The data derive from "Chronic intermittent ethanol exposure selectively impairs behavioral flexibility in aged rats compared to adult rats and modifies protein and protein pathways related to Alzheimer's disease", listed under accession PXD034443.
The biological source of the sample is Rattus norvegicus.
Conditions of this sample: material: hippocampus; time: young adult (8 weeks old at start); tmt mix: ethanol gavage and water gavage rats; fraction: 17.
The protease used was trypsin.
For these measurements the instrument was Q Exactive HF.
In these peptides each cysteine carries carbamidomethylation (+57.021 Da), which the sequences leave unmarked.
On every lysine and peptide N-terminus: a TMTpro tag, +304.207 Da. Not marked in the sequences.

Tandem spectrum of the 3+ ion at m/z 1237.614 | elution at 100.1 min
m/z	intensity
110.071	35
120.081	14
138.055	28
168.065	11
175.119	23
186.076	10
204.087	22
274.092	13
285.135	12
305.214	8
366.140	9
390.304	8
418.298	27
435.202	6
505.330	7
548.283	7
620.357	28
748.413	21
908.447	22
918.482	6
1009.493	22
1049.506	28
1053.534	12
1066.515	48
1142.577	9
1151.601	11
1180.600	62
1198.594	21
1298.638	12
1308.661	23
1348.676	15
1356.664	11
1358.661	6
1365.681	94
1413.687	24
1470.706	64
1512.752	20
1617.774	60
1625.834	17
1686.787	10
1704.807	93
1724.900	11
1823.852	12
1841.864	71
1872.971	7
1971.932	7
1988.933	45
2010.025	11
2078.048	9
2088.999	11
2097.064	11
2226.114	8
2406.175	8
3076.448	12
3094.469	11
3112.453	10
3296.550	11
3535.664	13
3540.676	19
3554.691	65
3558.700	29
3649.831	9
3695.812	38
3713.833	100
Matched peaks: 175.119 [y1+ +R]; 435.202 [y3+ +ME]; 548.283 [y4+ +L]; 1053.534 [y9+]; 1298.638 [y12+ +TGS]; 418.298 [b1+ +L]; 505.330 [b2+ +S]; 620.357 [b3+ +D]; 748.413 [b4+ +Q]; 908.447 [b5+ +C]; 1009.493 [b6+ +T]; 1066.515 [b7+ +G]; 1686.787 [y17-NH3+]; 1823.852 [y18-NH3+]; 2078.048 [b16-NH3+]; 1198.594 [b20-NH3++]; 390.304 [a1+]; 110.071 [imm. H]; 120.081 [imm. F]; 305.214 [whole tag]
Possible sequences:
#1 LSDQCTGLQGFLVFHSFGGGTGSGFTSLLMER (prob. 90%)
Mods: only the fixed ones
Elemental formula: C158[13C]7H253N41[15N]2O50S2
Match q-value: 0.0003
Protein match: Tubulin alpha-4A chain (Tuba4a, Q5XIF6)
Neutral mass: 3709.820 Da